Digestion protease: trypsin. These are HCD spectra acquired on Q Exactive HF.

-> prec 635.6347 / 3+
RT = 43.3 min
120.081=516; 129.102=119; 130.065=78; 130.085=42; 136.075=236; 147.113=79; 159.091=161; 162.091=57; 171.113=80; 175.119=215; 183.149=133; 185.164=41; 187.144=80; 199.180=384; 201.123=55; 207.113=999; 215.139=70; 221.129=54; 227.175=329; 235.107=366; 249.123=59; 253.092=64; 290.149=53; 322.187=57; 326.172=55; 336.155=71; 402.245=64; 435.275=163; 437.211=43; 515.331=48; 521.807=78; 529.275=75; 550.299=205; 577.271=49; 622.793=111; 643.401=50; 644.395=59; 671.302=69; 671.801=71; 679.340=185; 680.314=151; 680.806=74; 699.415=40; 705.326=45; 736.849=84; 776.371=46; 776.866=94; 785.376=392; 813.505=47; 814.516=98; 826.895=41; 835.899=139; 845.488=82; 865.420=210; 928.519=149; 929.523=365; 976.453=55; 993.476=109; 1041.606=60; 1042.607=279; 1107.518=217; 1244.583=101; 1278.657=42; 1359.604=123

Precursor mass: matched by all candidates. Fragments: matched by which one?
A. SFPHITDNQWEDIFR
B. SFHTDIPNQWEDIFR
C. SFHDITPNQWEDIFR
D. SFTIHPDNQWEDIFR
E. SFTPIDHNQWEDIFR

Option E: SFTPIDHNQWEDIFR. b and y ions matched: 10 for A, 10 for B, 10 for C, 12 for D and 17 for E.

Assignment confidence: almost certain, 99%
Peaks accounted for: a2 (207.113); Imm-F (120.081); y12^2+ (785.376); b2 (235.107); y8 (1107.518); y1 (175.119); y6 (865.420); y4 (550.299); y5 (679.340); y3 (435.275); Imm-W (159.091); y10^2+ (680.314); y13^2+ (835.899); y10 (1359.604); y9^2+ (622.793); y7 (993.476); y9 (1244.583); y12-17^2+ (776.866); y11^2+ (736.849); b3 (336.155); y10-18^2+ 13C (671.801); y10-18^2+ (671.302); int DH (253.092); int FT (249.123); y2 (322.187); y7-17 (976.453); int PID (326.172); int FT-28 (221.129); int PIDHN (577.271); y12-18^2+ (776.371); int PIDHNQ (705.326); y13-18^2+ (826.895)